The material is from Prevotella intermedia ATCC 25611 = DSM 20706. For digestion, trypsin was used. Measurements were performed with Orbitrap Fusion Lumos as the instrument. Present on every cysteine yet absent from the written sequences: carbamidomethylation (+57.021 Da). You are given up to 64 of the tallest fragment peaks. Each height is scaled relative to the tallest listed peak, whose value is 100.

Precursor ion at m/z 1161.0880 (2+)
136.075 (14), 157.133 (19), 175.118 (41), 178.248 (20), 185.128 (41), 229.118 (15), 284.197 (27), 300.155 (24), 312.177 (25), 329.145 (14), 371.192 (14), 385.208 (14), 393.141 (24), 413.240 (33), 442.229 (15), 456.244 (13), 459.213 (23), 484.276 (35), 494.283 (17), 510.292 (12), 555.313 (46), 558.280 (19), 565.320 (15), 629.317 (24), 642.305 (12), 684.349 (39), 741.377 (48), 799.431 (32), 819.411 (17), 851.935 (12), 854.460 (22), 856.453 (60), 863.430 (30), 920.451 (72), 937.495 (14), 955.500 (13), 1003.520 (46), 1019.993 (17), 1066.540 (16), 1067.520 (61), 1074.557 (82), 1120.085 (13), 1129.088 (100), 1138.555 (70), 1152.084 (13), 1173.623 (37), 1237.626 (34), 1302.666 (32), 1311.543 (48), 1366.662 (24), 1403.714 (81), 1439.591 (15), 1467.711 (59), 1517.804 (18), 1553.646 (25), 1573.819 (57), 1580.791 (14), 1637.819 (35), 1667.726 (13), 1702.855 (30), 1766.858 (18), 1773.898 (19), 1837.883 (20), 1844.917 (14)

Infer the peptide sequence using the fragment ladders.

Since the precursor at m/z 1161.0880 has charge 2+, its neutral mass is 2320.161 Da.

Starting from water plus a proton (19.018), the y series reads from the C-terminus:
y1 175.118: +156.100 = R
y2 312.177: +137.059 = H
y3 459.213: +147.036 = M(+15.99)
y4 558.280: +99.067 = V
y5 629.317: +71.037 = A
y7 863.430: +234.113 = a gap (could be A + Y, or F + S, or H + P, in either order)
y8 920.451: +57.021 = G
y9 1067.520: +147.069 = F
y10 1138.555: +71.035 = A
y11 1237.626: +99.071 = V
y12 1366.662: +129.036 = E
y13 1467.711: +101.049 = T
y14 1580.791: +113.080 = L/I
y15 1637.819: +57.028 = G
y16 1766.858: +129.039 = E
y17 1837.883: +71.025 = A
The gap from the last y ion to the whole peptide (MH+) is 483.29, which corresponds to a gap of unknown composition

The b ions, taken from the N-terminus, build up from a proton (1.007):
b2 185.128: +184.121 = a gap (could be A + L/I, in either order)
b3 284.197: +99.069 = V
b4 413.240: +129.043 = E
b5 484.276: +71.036 = A
b6 555.313: +71.037 = A
b7 684.349: +129.036 = E
b8 741.377: +57.028 = G
b9 854.460: +113.083 = L/I
b10 955.500: +101.040 = T

Partial sequence: [184.121]VEAAEGLTEVAFG[234.113]AVM(ox)HR. L is written for L/I.

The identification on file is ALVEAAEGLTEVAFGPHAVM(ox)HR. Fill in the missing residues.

AL accounts for the 184.121 gap (calc. 184.121).
PH accounts for the 234.113 gap (calc. 234.112).
Total: 2320.163 Da calculated, 2320.161 Da from the precursor.

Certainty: 0.95
Annotation: 175.12 is y1, 312.18 is y2, 459.21 is y3, 558.28 is y4, 629.32 is y5, 863.43 is y7, 920.45 is y8, 1067.52 is y9, 1138.56 is y10, 1237.63 is y11, 1366.66 is y12, 1467.71 is y13, 1580.79 is y14, 1637.82 is y15, 819.41 is y15^2, 1766.86 is y16, 1837.88 is y17, 185.13 is b2, 284.20 is b3, 413.24 is b4, 484.28 is b5, 555.31 is b6, 684.35 is b7, 741.38 is b8, 854.46 is b9, 955.50 is b10, 494.28 is y4-CH4SO, 565.32 is y5-CH4SO, 799.43 is y7-CH4SO, 856.45 is y8-CH4SO, 1003.52 is y9-CH4SO, 1074.56 is y10-CH4SO, 1173.62 is y11-CH4SO, 1302.67 is y12-CH4SO, 1403.71 is y13-CH4SO, 1573.82 is y15-CH4SO, 1702.86 is y16-CH4SO, 1773.90 is y17-CH4SO, 937.50 is b10-H2O, 1066.54 is b11-H2O, 157.13 is a2, 1129.09 is p-CH4SO^2, 1152.08 is p-H2O^2, 229.12 is VE internal, 300.16 is VEA internal, 329.15 is AAEG internal, 371.19 is VEAA internal